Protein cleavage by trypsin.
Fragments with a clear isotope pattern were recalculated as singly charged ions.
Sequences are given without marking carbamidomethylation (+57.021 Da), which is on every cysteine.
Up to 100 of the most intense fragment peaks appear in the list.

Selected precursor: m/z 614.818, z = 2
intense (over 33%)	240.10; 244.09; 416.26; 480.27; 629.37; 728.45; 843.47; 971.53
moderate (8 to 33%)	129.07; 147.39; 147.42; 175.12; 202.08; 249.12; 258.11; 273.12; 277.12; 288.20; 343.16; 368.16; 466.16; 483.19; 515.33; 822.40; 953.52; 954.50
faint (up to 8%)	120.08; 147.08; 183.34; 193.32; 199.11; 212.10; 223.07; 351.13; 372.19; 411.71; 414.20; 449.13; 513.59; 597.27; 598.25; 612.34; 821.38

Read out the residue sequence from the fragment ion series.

Precursor m/z 614.818 at 2+ works out to 1227.621 Da neutral mass.

Starting from water plus a proton (19.018), the y series reads from the C-terminus:
y1 175.12: +156.10 = R
y2 288.20: +113.08 = L/I
y3 416.26: +128.06 = Q
y4 515.33: +99.07 = V
y5 629.37: +114.04 = N
y6 728.45: +99.08 = V
y7 843.47: +115.02 = D
y8 971.53: +128.06 = Q
Gap between the last y ion and the whole peptide (MH+): 257.10 = perhaps A + W, or C(+57.02) + P, or E + Q (order unknown)

Putting the steps together: <257.10>QDVNVQLR. This is not a full sequence. Leu and Ile weigh the same, so both are written L.

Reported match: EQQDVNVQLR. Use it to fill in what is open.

257.10: EQ, 257.101 by calculation
The peptide's calculated mass is 1227.621 Da.

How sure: very high
Fragment assignments:
mz,ion
175.12,y1
240.10,b2-H2O
244.09,internal QD
258.11,b2
288.20,y2
343.16,internal QDV
368.16,b3-H2O
416.26,y3
483.19,b4-H2O
515.33,y4
612.34,y5-NH3
629.37,y5
728.45,y6
843.47,y7
953.52,y8-H2O
954.50,y8-NH3
971.53,y8